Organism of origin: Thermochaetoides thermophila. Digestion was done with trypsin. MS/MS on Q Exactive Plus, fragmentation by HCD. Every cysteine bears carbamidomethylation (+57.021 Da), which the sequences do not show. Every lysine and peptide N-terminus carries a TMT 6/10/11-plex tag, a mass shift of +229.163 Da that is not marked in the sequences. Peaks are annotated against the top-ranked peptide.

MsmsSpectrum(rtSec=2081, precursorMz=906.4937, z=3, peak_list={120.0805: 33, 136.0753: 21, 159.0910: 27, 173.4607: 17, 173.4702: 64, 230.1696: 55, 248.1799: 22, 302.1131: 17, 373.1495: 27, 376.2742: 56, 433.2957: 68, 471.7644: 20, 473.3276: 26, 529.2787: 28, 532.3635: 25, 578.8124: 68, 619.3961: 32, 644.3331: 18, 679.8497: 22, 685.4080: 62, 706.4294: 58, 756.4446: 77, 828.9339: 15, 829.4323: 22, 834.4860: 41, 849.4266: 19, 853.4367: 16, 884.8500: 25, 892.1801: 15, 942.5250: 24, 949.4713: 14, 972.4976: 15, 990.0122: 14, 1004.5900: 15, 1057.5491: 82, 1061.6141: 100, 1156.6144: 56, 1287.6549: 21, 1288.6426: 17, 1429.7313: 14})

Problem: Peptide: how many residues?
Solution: 22 residues long.

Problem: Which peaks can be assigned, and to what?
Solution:
immonium W: 159.09
cleaved tag: 230.17
WD internal: 302.11
AWD internal: 373.15
y(1): 376.27
y(2): 433.30
y(3): 532.36
y(4): 619.40
b(4): 685.41
y(5): 706.43
b(5): 756.44
y(6): 834.49
b(6): 942.53
y(8): 1004.59
b(7): 1057.55
y(9): 1061.61
b(8): 1156.61
b(9): 1287.65
b(11): 1429.73

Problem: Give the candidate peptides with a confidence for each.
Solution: QDLVAWDVMAANIGVAQSSVGK (99%)

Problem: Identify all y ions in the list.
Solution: y1, y2, y3, y4, y5, y6, y8 and y9.

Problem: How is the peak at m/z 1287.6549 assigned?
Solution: The signal at m/z 1287.6549 is annotated b(9): the first 9 residues (QDLVAWDVM), charge 1+.

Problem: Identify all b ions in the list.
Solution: b4, b5, b6, b7, b8, b9 and b11.

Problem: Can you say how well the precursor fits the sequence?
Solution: The expected m/z is 906.4947, making the error -1.1 ppm.